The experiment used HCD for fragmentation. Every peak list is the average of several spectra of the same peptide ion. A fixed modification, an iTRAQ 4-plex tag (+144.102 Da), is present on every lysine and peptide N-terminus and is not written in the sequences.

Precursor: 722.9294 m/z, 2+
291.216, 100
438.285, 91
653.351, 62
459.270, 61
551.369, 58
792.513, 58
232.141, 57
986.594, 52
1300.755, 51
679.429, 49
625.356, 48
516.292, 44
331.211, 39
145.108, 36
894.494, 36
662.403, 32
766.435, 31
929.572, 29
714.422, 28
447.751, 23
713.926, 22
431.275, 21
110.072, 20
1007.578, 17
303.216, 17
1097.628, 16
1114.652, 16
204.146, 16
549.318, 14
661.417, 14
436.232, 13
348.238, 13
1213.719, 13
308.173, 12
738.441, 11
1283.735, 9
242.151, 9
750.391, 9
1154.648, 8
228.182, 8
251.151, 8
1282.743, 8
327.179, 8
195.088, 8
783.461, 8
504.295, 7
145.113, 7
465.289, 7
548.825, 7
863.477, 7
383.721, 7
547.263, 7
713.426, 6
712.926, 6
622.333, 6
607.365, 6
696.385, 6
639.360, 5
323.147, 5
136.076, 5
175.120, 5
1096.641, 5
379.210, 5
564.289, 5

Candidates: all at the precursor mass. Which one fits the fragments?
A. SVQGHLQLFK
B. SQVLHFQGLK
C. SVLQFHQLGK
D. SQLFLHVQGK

The answer is A.

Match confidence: 99%
Peak annotations:
| m/z | ion |
|---|---|
| 110.072 | imm. H |
| 145.108 | intact tag |
| 195.088 | GH internal |
| 204.146 | a1 |
| 232.141 | b1 |
| 242.151 | LQ internal |
| 251.151 | HL internal |
| 291.216 | y1 |
| 303.216 | a2 |
| 308.173 | GHL internal |
| 323.147 | QGH internal |
| 327.179 | b5^2+ |
| 331.211 | b2 |
| 379.210 | HLQ internal |
| 383.721 | b6^2+ |
| 431.275 | a3 |
| 436.232 | QGHL internal |
| 438.285 | y2 |
| 447.751 | b7^2+ |
| 459.270 | b3 |
| 465.289 | y6^2+ |
| 504.295 | b8^2+ |
| 516.292 | b4 |
| 549.318 | y8-NH3^2+ |
| 551.369 | y3 |
| 607.365 | y9^2+ |
| 625.356 | a5 |
| 653.351 | b5 |
| 661.417 | y4-H2O |
| 662.403 | y4-NH3 |
| 679.429 | y4 |
| 713.926 | prec-H2O^2+ |
| 714.422 | prec-NH3^2+ |
| 738.441 | a6 |
| 766.435 | b6 |
| 792.513 | y5 |
| 894.494 | b7 |
| 929.572 | y6 |
| 986.594 | y7 |
| 1007.578 | b8 |
| 1097.628 | y8-NH3 |
| 1114.652 | y8 |
| 1154.648 | b9 |
| 1213.719 | y9 |